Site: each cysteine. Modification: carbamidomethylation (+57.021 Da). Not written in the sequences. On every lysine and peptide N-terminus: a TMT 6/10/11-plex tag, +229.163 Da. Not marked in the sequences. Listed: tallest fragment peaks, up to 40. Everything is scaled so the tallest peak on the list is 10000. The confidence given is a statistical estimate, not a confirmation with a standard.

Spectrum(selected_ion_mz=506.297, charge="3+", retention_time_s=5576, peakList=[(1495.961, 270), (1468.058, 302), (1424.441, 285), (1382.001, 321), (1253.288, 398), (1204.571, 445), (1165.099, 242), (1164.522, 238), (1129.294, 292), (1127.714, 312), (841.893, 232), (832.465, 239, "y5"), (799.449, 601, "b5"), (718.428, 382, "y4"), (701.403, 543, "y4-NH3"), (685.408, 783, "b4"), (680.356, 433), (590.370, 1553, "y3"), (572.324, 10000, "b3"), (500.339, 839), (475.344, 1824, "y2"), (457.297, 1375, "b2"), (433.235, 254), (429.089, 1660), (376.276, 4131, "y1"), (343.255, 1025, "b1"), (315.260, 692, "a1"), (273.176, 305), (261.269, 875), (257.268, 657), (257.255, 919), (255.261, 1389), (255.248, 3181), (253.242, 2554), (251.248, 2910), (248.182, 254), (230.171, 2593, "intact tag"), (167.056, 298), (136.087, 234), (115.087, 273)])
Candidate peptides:
#1 INDINQDVK (99%)
Chemical formula: C60[13C]8H115N15[15N]2O21
Theoretical neutral mass: 1515.8663 Da
Cleavages seen: 8 of 8
Protein: Complement C3-like (A0A3Q2EAS2)
Location: 1311-1319
Measured neutral mass: 1515.869 Da

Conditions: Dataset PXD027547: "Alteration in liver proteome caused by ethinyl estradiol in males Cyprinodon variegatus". This sample is of Cyprinodon variegatus origin. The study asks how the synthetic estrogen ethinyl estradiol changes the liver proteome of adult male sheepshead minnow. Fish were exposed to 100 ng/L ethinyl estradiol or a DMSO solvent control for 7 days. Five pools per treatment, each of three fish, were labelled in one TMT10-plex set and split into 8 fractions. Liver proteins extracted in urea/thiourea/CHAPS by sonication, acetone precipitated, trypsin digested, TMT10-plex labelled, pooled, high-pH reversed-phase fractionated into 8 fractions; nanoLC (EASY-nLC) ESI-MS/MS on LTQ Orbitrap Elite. Sample conditions: run type: fraction series; material: liver; sex: male; TMT mix: 5 ethinyl estradiol 100 ng/L pools and 5 solvent control (DMSO) pools; time: 7 days exposure. Cleavage enzyme: trypsin. The instrument was LTQ Orbitrap Elite.